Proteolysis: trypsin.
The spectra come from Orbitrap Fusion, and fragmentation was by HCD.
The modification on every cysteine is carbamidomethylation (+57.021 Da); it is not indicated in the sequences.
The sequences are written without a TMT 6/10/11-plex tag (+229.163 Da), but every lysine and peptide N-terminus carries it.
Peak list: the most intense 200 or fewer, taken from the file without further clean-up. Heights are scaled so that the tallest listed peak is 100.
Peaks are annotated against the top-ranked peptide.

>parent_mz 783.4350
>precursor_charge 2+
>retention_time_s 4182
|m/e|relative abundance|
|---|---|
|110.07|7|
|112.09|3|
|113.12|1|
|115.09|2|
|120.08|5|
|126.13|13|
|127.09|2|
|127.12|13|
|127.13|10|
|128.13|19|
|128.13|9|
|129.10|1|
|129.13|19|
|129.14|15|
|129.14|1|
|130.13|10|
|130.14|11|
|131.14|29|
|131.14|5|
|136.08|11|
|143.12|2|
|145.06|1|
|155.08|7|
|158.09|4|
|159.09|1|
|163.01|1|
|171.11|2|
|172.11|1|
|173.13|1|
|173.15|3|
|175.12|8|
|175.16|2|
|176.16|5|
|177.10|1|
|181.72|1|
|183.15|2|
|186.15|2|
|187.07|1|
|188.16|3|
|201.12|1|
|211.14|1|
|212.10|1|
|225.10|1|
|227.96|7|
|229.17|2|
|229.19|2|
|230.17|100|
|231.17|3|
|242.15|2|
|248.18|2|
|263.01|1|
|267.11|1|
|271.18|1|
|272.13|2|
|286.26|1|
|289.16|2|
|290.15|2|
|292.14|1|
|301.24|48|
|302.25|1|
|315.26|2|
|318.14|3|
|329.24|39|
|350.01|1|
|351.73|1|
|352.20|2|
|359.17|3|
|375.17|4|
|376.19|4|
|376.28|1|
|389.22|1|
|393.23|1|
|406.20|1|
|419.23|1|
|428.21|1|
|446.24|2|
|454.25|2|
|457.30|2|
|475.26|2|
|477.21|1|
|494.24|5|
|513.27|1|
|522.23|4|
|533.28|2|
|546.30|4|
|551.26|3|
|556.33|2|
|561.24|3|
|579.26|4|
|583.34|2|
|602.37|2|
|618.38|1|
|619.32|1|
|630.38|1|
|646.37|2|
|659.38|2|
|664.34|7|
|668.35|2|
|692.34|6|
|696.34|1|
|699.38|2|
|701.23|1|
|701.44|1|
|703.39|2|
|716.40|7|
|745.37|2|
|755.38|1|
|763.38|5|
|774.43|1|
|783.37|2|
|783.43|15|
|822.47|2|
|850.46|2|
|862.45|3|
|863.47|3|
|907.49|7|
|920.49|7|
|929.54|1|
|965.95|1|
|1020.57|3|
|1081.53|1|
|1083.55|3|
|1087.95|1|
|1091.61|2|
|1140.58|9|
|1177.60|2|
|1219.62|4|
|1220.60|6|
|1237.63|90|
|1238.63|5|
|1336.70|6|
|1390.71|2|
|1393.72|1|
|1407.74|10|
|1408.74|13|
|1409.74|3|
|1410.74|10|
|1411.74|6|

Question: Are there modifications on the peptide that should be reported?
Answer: No, nothing to report.

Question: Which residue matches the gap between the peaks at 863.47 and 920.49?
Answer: The step is 57.02; glycine (G) has residue mass 57.02 and matches it.

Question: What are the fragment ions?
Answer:
  175.12 y1
  289.16 y3
  376.19 y4
  475.26 y5
  546.30 y6
  659.38 y7
  716.40 y8
  863.47 y9
  920.49 y10
  1083.55 y11
  1140.58 y12
  1237.63 y13
  619.32 y13^2+
  329.24 b1
  646.37 b4
  703.39 b5
  850.46 b6
  907.49 b7
  1020.57 b8
  1091.61 b9
  158.09 y1-17
  272.13 y3-17
  359.17 y4-17
  699.38 y8-17
  533.28 y11-18^2+
  1219.62 y13-18
  1220.60 y13-17
  301.24 a1
  618.38 a4
  822.47 a6
  774.43 precursor-18^2+
  783.43 precursor^2+
  127.09 internal PG-28
  143.12 internal GI-28
  145.06 internal SG
  155.08 internal PG
  171.11 internal GI
  242.15 internal GIA
  318.14 internal PGY
  375.17 internal PGYG
  389.22 internal FGIA
  522.23 internal PGYGF
  579.26 internal PGYGFG
  112.09 imm(R-17)
  120.08 imm(F)
  136.08 imm(Y)
  230.17 cleaved tag
  126.13 reporter
  127.12 reporter
  127.13 reporter
  128.13 reporter
  128.13 reporter
  129.13 reporter
  129.14 reporter
  129.14 reporter
  130.13 reporter
  130.14 reporter
  131.14 reporter
  131.14 reporter
  231.17 cleaved tag isotope
  302.25 a1 isotope
  1238.63 y13 isotope

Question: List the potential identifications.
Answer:
1. VPGYGFGIAVSGGR	confident, 99%